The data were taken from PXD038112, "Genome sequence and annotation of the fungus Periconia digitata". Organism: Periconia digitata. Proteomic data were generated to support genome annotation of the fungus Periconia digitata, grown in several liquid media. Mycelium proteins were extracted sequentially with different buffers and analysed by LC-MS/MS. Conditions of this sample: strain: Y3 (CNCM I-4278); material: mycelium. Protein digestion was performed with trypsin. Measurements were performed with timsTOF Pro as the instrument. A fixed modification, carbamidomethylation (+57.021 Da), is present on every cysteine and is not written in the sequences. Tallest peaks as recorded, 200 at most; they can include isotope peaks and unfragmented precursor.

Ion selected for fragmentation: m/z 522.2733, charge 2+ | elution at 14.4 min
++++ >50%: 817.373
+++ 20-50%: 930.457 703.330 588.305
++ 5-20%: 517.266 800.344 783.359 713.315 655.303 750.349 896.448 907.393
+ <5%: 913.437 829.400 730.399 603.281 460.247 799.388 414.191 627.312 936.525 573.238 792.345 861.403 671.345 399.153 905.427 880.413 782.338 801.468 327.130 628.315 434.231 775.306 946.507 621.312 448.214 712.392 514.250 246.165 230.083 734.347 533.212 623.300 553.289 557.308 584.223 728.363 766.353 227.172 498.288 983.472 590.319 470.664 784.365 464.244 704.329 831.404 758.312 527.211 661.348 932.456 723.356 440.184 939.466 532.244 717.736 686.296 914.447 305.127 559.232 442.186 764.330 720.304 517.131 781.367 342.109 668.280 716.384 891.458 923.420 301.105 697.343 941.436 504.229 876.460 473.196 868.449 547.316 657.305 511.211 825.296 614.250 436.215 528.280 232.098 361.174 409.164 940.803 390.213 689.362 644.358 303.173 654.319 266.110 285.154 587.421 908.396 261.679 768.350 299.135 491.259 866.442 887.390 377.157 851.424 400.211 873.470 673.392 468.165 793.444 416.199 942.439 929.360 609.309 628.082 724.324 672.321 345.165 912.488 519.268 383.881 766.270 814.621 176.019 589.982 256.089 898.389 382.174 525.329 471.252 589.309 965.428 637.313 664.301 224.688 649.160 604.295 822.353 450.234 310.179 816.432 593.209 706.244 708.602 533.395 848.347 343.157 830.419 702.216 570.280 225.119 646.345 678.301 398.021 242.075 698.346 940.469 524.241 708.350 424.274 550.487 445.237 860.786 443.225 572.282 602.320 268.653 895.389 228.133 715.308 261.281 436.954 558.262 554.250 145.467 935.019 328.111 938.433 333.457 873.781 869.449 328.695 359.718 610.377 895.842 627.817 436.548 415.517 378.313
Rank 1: ILNDAGVDAR
P(correct): 0.99
Chemical formula: C43H74N14O16; Precursor mass error: -8.3 ppm; Backbone bonds with an ion: 6 of 9; From protein: Polyketide synthase (PDIGIT_LOCUS13722, A0A9W4USX0); Location: 665-674; Neutral mass: 1042.532 Da; Order taken from the database: V7-R10
Fragment matches:
  817.373 y8
  930.457 y9
  703.330 y7
  588.305 y6
  517.266 y5
  800.344 y8-NH3
  913.437 y9-NH3
  460.247 y4
  414.191 int(LNDA)
  227.172 b2
  704.329 y7 13C
  914.447 y9-NH3 13C
  781.367 b8-NH3
  851.424 b9-H2O
  589.309 y6 13C
  343.157 int(LND)
  443.225 y4-NH3
  228.133 int(LN)
Probably co-isolated: DETAYGYPK (2+), giving y4 464.244, y5 627.312, y6 698.346, y7 799.388